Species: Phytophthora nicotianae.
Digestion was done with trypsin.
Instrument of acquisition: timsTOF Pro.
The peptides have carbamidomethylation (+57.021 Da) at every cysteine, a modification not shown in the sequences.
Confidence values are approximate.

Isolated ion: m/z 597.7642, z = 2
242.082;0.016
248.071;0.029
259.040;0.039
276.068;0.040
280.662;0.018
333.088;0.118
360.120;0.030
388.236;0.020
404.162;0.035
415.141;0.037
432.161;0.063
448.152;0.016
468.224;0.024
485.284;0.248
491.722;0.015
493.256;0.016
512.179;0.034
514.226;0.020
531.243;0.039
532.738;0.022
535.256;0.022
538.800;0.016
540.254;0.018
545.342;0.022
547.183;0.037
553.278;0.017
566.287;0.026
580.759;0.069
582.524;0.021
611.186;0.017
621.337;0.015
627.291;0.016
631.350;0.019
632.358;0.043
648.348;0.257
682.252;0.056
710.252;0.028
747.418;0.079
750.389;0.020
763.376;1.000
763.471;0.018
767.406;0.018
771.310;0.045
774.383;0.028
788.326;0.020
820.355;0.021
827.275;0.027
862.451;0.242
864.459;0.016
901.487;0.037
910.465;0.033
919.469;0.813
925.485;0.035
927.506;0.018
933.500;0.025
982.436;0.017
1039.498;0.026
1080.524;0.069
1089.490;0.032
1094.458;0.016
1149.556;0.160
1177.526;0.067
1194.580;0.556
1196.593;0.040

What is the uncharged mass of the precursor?
Multiplying (m/z − 1.00728) by 2 gives a neutral mass of 1193.514 Da.

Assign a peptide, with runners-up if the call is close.
DCGVDYPNVR [0.99]

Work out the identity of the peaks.
763.376	y6
919.469	y8
648.348	y5
485.284	y4
862.451	y7
333.088	b3
432.161	b4
682.252	a6
276.068	b2
531.243	y9-H2O++
547.183	b5
404.162	a4
248.071	a2
710.252	b6
388.236	y3
540.254	y9++

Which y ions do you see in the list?
y3, y4, y5, y6, y7, y8 and y9.